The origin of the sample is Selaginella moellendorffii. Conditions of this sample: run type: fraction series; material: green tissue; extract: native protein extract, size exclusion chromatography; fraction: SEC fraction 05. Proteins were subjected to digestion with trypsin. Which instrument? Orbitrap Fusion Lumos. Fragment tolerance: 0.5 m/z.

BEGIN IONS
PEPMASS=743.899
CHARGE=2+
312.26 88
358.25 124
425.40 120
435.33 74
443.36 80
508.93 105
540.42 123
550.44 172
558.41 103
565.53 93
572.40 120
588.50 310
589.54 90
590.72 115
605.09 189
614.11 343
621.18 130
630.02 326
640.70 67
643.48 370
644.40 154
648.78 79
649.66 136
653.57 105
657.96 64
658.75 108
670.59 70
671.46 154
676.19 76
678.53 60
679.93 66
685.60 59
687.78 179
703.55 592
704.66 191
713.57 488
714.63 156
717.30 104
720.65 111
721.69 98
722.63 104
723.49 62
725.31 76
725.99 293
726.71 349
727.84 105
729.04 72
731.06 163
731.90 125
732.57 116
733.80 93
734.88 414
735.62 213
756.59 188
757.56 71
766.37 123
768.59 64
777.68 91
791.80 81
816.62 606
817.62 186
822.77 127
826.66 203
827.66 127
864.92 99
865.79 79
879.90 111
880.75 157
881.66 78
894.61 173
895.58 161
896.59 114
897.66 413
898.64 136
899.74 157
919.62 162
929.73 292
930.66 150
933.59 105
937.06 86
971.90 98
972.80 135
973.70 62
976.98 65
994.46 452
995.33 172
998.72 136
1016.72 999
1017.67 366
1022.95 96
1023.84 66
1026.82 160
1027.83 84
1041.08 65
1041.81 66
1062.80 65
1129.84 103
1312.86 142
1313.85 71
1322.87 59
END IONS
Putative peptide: LDEISLLDYLHR
Estimated confidence: 99%
Elemental formula: C67H107N17O21
Bond coverage: 10 of 11
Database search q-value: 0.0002
Stretches of unproven order: L1-D2
Matched peaks: 1016.72 (y8), 816.62 (y6), 703.55 (y5), 734.88 (p-H2O++), 1017.67 (y8 isotope), 630.02 (y10++), 588.50 (y4), 929.73 (y7), 704.66 (y5 isotope), 817.62 (y6 isotope), 899.74 (b8), 671.46 (b6), 930.66 (y7 isotope), 1312.86 (b11), 998.72 (y8-H2O), 358.25 (b3), 540.42 (b5-H2O), 425.40 (y3), 508.93 (y8++), 653.57 (b6-H2O), 558.41 (b5), 1129.84 (y9), 565.53 (y9++), 589.54 (y4 isotope), 312.26 (y2), 443.36 (a4), 1313.85 (b11 isotope), 1062.80 (b9), 678.53 (y11-H2O++), 685.60 (y5-H2O)